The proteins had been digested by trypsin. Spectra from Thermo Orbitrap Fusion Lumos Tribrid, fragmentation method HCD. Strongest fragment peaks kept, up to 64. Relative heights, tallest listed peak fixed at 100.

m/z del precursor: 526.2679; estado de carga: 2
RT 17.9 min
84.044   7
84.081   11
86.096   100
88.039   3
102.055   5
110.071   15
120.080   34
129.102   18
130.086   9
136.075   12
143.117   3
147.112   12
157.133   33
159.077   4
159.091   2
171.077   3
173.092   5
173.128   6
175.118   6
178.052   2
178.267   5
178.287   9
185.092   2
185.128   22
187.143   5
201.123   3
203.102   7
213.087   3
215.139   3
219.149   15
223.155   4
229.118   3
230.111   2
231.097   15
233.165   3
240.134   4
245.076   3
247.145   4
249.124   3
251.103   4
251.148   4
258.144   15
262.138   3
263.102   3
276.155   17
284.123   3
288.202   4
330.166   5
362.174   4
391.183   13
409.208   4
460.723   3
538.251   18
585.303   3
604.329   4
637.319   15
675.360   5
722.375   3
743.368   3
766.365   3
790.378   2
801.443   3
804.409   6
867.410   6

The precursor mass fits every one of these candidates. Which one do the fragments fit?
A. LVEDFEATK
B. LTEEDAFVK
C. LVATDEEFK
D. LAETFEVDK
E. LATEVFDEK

Chosen: E (LATEVFDEK). A count of matched b and y ions gives 1 for A, 2 for B, 1 for C, 5 for D and 8 for E.

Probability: 99%
Fragment matches:
ion	m/z
imm L/I	86.096
imm F	120.080
a2	157.133
b2	185.128
y1-H2O	129.102
y4	538.251
y2	276.155
int VF-CO	219.149
int TE	231.097
y2-H2O	258.144
y5	637.319
y3	391.183
y1	147.112
imm K-NH3	84.081
y1-NH3	130.086
int TE-CO	203.102
imm E-H2O	84.044
y7	867.410
int TEV	330.166
int AT	173.092
imm E	102.055
int VF	247.145
int VFD	362.174
int DE	245.076
int TE-H2O	213.087
int EV	229.118
int EV-CO	201.123
y6	766.365
int FD	263.102
y8-H2O++	460.723
imm D	88.039